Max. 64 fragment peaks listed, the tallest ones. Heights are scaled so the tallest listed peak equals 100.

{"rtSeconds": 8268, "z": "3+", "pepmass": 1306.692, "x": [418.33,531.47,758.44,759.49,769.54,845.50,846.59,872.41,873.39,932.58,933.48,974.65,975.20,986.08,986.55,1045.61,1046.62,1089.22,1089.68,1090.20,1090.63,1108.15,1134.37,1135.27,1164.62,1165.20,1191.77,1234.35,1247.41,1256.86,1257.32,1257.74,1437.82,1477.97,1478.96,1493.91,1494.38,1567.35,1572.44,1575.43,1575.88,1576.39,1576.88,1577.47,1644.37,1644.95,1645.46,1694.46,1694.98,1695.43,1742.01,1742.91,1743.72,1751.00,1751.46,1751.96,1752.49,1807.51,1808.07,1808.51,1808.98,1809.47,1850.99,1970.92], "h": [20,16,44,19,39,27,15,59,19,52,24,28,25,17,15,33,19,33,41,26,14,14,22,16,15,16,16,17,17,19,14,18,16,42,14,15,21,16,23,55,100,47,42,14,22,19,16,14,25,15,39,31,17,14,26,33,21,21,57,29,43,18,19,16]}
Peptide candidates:
1) (+304.21)-IITHPNFNGNTLDNDIMLIK(+304.21)LSSPATLNSR, high
PTMs: an iTRAQ 8-plex tag on the N-terminus and an iTRAQ 8-plex tag on K20
Calculated monoisotopic mass: 3917.1294 Da
Cleavages seen: 12 of 29
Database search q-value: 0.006
From protein: Trypsin (P00761)
Location: 78-107
Species: Sus scrofa
Peak identities:
b1	418.33
b2	531.47
y7	758.44
y7 M+1	759.49
b4	769.54
y8	845.50
y8 M+1	846.59
y9	932.58
y9 M+1	933.48
y15^2+	974.65
b15^2+	986.08
y10	1045.61
y10 M+1	1046.62
y17^2+	1089.22
b17^2+	1108.15
b18^2+	1164.62
y11	1477.97
y11 M+1	1478.96
b21^2+	1493.91
y26^2+	1575.43
y28^2+	1694.46
b13	1742.01
b13 M+1	1742.91
y29^2+	1751.00
b15	1970.92

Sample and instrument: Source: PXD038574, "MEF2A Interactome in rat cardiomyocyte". The sample was taken from Rattus norvegicus. The sample: strain: Sprague Dawley; material: primary neonatal cardiomyocytes; treatment: anti-Flag immunoprecipitation; medium: DMEM/F12 with 10% fetal bovine serum; mixed conditions: 3 Flag-MEF2A transfected and 3 non-transfected control IPs. Proteins were subjected to digestion with trypsin. Tandem mass spectra were obtained on Orbitrap Fusion by means of CID fragmentation. The fragment scans are low resolution (about ±0.5 m/z).